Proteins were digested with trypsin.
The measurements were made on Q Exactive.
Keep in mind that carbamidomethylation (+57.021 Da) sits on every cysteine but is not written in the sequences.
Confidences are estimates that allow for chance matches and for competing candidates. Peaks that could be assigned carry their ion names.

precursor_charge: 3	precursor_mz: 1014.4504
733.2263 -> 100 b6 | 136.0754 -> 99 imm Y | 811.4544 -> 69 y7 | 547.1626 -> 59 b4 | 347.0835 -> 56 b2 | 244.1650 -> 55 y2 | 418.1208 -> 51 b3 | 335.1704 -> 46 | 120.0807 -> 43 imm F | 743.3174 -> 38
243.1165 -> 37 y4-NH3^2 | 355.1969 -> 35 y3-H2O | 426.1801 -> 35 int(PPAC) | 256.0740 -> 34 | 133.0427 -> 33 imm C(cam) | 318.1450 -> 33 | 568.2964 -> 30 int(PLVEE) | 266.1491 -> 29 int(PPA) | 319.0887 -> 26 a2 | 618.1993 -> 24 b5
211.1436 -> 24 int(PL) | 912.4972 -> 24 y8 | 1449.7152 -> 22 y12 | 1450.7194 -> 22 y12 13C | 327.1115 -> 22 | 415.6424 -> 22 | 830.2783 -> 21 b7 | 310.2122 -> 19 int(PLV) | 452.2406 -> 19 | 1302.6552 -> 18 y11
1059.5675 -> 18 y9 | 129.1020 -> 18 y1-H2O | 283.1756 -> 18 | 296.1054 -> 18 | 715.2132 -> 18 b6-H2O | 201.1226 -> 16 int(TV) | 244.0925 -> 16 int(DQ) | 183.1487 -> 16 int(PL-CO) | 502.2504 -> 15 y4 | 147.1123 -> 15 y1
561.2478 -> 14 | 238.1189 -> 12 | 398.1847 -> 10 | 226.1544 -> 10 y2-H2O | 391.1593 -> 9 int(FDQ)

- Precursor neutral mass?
  Taking the proton mass 1.00728 off the m/z and then multiplying by 3 gives 3040.329 Da.

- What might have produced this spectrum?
  (+26)-CCAEADPPACYATVFDQFTPLVEEPK
How sure: highly likely

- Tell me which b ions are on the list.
  b2, b3, b4, b5, b6 and b7.

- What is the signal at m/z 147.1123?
  The ion at m/z 147.1123 is y1, corresponding to the last residue (K), charge 1+.

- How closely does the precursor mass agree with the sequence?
  The m/z calculates to 1014.4504, so the error is 0.0 ppm.